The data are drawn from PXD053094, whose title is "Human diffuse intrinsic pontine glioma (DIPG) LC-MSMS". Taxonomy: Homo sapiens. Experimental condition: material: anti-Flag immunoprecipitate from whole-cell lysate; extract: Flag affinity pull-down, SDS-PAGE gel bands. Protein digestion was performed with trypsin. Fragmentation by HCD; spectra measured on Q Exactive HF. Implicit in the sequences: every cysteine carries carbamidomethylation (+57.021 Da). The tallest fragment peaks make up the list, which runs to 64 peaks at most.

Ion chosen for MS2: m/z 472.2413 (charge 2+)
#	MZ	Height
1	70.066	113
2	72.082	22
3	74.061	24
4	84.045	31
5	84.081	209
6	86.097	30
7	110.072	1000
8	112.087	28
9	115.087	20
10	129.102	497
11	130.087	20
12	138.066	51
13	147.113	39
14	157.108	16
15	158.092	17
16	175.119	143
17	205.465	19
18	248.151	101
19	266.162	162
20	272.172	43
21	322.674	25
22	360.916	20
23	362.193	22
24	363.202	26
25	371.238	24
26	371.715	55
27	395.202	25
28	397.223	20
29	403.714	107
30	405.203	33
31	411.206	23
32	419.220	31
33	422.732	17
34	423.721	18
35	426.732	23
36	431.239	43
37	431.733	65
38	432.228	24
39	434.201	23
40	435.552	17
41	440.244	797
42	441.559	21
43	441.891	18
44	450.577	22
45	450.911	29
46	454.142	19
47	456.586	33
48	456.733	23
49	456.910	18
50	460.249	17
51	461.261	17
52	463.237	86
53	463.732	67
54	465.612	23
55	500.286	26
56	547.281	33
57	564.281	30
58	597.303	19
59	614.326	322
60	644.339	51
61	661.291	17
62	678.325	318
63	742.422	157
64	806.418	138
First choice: HKNEM[Oxidation]LR (99%)
Chemical formula: C38H66N14O12S | Matched intensity: 71% | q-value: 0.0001 | Residues the ladder does not order: E4-L6
Annotation:
84.045,imm. E-H2O
84.081,imm. K-NH3
86.097,imm. L/I
110.072,imm. H
112.087,imm. R-NH3
157.108,y1-H2O
158.092,y1-NH3
175.119,y1
248.151,b2-H2O
266.162,b2
362.193,b3-H2O
371.238,y3-CH4SO
371.715,y6-CH4SO++
395.202,y6-NH3++
403.714,y6++
440.244,parent-CH4SO++
463.237,parent-H2O++
463.732,parent-NH3++
500.286,y4-CH4SO
564.281,y4
614.326,y5-CH4SO
678.325,y5
742.422,y6-CH4SO
806.418,y6